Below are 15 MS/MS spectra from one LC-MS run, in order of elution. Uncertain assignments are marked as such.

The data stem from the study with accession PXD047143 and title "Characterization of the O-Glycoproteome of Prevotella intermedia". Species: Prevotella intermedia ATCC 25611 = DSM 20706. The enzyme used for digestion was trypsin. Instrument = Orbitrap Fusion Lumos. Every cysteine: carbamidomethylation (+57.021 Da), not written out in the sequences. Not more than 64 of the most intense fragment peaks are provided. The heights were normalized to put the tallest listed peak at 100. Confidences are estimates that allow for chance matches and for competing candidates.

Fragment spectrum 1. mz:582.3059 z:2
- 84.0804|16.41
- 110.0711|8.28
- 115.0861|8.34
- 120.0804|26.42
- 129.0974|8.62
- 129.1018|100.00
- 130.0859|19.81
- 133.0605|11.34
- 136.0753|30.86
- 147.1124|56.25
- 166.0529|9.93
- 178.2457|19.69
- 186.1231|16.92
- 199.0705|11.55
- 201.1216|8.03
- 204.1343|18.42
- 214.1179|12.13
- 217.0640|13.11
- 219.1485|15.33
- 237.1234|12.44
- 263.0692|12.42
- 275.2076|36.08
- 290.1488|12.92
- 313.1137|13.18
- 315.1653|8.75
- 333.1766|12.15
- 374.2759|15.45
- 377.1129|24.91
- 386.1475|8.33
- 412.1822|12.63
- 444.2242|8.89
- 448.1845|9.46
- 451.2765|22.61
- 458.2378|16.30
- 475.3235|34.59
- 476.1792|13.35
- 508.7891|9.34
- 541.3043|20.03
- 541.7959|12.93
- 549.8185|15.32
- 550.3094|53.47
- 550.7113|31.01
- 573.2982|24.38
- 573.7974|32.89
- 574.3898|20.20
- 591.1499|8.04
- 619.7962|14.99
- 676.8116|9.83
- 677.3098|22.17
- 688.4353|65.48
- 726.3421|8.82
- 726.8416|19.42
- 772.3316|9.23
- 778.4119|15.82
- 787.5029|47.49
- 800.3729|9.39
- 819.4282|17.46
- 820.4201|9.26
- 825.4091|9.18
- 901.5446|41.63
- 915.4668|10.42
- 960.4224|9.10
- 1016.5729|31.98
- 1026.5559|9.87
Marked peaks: none
Putative peptide: unknown
A peptide near this m/z would explain some peaks: TM[Oxidation]HAQFVEGK, charge 2, m/z 582.28; its peaks: y1 147.1124, y2 204.1343, y3 333.1766, b3 386.1475, y7 778.4119, y8 915.4668, b8 960.4224

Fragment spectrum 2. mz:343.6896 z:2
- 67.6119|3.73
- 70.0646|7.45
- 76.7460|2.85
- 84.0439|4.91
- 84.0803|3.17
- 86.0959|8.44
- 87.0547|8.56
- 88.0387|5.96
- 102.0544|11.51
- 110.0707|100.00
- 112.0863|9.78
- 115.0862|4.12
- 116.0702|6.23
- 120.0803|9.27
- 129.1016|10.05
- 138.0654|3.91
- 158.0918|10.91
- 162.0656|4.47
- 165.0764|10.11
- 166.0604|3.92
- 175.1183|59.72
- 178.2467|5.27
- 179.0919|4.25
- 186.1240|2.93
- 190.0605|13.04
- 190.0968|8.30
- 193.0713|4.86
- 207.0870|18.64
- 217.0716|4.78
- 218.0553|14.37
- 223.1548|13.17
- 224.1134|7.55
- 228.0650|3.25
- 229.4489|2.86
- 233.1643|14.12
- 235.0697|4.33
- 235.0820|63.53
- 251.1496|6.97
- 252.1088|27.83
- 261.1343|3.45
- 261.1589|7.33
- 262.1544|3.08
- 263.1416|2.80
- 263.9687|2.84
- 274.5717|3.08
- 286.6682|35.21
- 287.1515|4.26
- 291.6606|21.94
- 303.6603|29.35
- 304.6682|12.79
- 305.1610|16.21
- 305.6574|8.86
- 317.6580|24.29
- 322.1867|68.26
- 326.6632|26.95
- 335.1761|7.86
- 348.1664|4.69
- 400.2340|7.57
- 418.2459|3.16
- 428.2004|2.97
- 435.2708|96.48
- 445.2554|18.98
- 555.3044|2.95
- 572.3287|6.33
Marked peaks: none
Putative peptide: no reliable match

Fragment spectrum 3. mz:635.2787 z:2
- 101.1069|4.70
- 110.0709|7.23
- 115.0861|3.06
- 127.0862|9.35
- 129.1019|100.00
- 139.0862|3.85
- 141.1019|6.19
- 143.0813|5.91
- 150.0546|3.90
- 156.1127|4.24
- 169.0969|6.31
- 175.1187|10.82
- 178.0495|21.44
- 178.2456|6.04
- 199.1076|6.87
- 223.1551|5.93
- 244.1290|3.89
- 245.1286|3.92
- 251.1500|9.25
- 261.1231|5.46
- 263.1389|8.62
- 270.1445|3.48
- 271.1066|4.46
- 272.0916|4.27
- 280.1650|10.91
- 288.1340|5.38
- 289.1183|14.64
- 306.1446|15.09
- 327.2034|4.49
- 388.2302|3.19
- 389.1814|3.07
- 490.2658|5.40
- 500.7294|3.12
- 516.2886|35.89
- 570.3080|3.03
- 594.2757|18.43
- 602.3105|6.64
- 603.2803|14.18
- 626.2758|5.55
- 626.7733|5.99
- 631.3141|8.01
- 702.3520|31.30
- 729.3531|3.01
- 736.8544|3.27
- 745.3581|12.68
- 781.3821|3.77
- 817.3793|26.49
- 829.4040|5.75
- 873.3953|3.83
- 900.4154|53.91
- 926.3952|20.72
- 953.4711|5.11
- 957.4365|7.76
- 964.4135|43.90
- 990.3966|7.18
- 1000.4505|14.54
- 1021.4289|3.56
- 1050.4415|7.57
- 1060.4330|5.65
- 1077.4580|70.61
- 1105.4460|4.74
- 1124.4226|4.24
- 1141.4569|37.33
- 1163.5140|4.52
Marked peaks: none
Putative peptide: no reliable match

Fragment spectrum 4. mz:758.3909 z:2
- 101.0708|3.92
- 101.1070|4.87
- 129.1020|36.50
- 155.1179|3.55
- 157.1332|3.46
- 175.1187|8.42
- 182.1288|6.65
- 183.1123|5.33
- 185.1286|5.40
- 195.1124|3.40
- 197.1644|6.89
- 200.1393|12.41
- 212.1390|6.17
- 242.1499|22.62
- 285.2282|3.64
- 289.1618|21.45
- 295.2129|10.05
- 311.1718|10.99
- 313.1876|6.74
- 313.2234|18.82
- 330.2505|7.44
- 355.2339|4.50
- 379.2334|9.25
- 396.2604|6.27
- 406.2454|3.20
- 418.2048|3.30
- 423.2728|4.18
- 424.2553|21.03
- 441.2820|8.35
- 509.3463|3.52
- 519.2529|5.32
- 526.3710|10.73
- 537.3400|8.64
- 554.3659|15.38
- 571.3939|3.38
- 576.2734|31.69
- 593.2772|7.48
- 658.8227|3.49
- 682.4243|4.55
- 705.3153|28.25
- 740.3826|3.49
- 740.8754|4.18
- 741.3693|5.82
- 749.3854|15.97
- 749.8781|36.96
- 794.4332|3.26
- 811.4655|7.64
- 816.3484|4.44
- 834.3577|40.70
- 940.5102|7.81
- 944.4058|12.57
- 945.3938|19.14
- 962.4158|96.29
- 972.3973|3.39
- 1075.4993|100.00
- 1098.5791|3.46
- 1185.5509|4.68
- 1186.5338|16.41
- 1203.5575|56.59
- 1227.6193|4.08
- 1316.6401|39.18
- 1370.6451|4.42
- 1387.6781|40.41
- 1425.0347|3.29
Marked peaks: none
Putative peptide: no reliable match

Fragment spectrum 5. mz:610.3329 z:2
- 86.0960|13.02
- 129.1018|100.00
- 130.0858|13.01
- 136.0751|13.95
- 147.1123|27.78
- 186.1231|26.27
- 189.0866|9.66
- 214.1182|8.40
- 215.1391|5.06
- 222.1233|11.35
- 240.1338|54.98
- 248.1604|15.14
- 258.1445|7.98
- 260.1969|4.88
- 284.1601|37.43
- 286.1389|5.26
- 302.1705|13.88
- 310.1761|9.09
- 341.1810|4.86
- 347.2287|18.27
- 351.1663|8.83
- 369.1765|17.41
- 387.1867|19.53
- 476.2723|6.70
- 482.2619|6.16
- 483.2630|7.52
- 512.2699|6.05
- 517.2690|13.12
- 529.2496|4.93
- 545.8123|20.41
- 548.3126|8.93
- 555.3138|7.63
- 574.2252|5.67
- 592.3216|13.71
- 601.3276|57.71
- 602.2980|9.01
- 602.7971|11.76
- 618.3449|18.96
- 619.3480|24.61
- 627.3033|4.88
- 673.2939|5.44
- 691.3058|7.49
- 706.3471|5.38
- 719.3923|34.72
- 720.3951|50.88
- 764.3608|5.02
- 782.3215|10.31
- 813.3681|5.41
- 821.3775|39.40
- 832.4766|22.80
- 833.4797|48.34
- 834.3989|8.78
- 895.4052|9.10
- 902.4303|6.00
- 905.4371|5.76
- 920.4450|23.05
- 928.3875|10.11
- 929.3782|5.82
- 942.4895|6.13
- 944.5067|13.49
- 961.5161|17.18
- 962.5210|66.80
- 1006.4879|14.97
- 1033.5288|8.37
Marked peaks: none
Putative peptide: no confident match
A peptide near this m/z would explain some peaks: EKELTAAESLK, charge 2, m/z 609.83; its peaks: y1 147.1123, b2 258.1445, y2 260.1969, y3 347.2287, b3 387.1867, y4 476.2723, y6 618.3449, y7 719.3923, y8 832.4766, y9 961.5161

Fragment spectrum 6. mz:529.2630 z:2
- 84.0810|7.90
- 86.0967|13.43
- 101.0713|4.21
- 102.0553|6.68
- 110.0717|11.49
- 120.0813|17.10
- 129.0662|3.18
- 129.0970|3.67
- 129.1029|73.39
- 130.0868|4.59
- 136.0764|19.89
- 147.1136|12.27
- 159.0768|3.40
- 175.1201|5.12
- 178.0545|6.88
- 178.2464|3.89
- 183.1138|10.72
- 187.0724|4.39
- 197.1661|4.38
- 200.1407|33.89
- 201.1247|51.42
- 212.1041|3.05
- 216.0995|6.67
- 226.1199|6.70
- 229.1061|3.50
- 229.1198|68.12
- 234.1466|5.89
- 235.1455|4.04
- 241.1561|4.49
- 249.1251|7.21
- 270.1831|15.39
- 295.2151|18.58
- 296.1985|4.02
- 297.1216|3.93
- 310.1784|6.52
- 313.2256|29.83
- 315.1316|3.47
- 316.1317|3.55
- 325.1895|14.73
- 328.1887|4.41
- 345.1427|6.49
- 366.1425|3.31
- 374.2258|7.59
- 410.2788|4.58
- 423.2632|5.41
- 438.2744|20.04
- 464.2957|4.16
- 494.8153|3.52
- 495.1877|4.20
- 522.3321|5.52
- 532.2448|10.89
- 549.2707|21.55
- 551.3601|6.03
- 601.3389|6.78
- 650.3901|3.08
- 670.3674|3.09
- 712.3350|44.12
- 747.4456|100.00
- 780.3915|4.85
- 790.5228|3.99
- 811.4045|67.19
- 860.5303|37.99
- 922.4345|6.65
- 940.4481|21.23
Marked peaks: none
Putative peptide: unassigned

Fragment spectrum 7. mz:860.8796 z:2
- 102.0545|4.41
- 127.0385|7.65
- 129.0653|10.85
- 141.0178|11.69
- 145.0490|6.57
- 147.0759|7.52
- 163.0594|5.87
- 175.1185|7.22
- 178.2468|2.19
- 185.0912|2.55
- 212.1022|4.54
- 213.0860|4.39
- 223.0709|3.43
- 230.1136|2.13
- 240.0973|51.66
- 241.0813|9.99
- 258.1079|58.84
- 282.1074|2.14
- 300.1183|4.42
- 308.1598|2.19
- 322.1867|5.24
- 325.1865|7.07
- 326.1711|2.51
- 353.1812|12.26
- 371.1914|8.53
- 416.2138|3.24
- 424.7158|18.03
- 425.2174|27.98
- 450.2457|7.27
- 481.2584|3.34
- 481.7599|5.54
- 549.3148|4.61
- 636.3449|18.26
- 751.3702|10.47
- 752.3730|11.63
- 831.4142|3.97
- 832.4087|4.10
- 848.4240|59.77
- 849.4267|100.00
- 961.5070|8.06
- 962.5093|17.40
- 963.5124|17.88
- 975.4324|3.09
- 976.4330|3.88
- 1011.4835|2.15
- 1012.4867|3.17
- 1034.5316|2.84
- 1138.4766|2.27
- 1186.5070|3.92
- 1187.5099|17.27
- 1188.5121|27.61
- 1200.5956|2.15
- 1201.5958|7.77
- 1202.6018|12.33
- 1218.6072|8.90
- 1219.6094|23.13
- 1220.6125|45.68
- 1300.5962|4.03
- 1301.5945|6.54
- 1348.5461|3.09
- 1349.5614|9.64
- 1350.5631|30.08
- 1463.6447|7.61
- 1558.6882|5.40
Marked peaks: none
Putative peptide: unidentified

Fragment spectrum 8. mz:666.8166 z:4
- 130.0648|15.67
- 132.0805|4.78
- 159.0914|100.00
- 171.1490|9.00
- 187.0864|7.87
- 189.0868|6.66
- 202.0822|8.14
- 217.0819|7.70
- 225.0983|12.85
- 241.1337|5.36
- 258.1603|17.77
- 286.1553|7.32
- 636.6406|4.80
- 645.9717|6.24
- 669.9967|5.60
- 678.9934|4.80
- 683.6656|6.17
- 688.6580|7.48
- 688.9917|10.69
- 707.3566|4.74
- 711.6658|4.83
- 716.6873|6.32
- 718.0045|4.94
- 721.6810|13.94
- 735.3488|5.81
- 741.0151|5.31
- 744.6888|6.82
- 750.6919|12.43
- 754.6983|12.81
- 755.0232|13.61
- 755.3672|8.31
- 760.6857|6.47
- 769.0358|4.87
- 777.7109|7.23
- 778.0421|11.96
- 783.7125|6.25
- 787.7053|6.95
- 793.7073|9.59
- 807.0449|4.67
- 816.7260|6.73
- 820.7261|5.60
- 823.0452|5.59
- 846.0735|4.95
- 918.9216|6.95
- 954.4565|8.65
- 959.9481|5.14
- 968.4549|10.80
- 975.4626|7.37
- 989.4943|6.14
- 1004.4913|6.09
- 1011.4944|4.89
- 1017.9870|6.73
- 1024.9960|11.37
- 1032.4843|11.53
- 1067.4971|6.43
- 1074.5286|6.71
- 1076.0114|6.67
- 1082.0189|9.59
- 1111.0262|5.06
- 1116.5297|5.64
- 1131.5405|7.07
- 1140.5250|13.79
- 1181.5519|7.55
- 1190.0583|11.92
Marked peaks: none
Putative peptide: unknown

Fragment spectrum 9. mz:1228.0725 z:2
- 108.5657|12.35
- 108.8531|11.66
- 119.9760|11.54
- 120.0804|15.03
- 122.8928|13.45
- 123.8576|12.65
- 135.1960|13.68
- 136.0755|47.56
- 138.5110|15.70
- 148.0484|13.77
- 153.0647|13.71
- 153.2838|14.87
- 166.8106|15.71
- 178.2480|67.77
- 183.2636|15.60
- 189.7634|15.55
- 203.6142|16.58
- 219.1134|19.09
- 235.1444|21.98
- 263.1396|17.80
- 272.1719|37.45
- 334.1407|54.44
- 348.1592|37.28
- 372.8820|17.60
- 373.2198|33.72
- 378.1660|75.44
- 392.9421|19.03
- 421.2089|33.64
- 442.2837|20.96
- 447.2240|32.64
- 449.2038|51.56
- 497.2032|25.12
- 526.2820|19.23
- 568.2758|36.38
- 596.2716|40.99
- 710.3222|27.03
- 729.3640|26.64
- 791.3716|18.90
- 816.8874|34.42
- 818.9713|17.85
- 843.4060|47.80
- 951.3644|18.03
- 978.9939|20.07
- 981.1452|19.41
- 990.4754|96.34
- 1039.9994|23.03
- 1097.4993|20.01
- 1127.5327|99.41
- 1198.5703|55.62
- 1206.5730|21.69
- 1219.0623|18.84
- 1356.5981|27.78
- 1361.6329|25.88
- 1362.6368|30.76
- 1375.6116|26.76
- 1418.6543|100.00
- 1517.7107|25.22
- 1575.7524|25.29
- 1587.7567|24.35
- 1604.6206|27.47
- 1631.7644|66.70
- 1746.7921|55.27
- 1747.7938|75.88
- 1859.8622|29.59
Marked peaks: none
Putative peptide: no confident match

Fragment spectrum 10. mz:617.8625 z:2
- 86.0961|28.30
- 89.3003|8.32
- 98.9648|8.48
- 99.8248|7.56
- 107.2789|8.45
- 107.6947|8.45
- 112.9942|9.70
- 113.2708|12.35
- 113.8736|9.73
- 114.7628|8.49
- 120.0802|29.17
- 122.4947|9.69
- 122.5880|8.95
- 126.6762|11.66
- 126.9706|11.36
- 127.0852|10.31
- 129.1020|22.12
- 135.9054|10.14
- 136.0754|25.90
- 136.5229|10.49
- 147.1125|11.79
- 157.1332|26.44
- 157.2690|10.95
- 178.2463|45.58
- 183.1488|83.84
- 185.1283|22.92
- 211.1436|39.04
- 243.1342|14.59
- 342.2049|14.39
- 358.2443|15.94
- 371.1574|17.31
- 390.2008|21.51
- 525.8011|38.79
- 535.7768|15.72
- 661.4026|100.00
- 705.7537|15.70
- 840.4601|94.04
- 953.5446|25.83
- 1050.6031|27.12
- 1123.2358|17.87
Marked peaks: none
Putative peptide: none found

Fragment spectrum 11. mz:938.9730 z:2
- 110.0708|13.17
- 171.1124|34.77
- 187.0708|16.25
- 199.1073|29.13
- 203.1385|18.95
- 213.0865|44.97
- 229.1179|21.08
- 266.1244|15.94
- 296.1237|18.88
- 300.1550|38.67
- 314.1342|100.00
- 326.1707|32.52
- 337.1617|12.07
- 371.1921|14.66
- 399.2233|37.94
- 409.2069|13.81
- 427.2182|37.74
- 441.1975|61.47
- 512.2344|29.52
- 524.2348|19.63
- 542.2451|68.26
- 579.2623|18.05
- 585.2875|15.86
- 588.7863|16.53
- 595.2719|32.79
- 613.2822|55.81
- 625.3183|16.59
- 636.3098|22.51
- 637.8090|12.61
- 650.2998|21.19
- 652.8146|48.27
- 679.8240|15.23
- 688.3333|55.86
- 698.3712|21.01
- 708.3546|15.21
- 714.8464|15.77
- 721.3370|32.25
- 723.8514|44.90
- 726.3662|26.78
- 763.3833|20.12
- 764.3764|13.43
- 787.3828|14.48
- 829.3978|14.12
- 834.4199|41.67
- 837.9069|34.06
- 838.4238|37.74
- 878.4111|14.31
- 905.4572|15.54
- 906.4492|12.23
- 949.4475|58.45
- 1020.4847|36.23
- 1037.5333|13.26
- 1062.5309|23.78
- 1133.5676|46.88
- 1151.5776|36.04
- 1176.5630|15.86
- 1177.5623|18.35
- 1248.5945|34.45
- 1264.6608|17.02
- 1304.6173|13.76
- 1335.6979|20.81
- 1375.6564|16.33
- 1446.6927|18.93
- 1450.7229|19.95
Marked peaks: none
Putative peptide: unidentified

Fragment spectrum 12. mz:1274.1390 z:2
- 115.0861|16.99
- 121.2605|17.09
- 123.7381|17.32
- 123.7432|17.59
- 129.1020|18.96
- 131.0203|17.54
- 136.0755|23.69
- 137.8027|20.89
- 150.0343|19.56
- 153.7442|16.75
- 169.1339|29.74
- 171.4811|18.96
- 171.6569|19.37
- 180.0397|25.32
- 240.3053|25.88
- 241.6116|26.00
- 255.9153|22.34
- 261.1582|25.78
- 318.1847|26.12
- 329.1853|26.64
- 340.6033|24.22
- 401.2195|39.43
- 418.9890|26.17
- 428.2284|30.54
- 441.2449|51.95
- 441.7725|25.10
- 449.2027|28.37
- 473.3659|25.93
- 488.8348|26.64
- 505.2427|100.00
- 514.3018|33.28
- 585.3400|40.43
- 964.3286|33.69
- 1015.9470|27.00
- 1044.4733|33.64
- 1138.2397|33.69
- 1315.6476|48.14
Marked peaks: none
Putative peptide: unknown

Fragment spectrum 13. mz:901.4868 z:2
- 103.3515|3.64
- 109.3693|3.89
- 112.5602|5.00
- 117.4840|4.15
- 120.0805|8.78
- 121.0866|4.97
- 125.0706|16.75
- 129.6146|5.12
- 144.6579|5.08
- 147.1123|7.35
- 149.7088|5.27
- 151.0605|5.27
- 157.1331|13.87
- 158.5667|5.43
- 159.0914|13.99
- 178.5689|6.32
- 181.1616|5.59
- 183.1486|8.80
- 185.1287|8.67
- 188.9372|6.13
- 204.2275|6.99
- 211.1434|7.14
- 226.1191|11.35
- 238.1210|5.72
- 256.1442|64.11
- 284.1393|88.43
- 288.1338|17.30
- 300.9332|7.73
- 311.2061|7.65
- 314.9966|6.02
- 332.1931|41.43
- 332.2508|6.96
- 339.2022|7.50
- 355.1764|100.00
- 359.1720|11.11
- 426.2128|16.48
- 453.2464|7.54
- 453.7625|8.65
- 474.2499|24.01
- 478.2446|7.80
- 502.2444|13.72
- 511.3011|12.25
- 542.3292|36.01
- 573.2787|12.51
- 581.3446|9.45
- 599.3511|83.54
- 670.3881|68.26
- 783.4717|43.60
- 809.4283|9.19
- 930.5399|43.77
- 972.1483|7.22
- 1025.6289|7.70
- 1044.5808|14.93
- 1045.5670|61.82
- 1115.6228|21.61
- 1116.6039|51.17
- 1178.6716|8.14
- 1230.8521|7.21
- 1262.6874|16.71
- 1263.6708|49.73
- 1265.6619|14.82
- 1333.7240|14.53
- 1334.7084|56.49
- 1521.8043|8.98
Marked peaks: none
Putative peptide: unassigned

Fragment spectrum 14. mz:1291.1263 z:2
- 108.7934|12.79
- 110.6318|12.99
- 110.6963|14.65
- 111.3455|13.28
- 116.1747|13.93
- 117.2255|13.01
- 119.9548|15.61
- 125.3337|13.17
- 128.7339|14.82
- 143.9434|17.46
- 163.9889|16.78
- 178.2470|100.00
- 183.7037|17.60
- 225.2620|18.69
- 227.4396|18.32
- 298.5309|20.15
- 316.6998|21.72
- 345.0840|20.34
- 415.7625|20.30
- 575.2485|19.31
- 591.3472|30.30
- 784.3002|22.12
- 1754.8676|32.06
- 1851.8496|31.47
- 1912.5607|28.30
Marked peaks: none
Putative peptide: not identified

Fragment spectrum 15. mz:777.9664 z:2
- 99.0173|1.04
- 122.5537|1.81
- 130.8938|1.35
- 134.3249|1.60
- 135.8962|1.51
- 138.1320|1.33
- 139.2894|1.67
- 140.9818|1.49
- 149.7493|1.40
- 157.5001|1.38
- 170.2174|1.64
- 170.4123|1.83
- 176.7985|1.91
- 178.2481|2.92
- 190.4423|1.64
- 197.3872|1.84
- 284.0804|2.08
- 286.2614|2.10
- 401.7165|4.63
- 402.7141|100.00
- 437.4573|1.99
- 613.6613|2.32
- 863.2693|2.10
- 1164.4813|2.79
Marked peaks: none
Putative peptide: no peptide assigned